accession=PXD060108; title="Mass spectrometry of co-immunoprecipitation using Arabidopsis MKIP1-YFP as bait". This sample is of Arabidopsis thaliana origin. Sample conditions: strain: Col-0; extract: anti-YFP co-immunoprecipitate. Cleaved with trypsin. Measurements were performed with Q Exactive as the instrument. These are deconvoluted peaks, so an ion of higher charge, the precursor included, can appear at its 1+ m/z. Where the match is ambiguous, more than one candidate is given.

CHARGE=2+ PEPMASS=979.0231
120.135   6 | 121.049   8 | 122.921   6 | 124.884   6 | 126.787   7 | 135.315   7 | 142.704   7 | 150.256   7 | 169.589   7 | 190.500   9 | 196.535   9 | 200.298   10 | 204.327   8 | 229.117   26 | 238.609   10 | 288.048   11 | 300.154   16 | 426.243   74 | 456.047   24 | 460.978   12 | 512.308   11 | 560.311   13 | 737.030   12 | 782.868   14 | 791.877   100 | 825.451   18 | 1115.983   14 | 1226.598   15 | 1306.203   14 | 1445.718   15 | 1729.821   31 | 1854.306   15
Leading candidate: ALDLVEFTGSVSQAIPGPR, possible
Precursor neutral mass: 1956.032 Da
Assigned peaks: 426.243 -> y4; 825.451 -> y8; 1445.718 -> y14; 300.154 -> b3 +ALD; 512.308 -> b5 +LV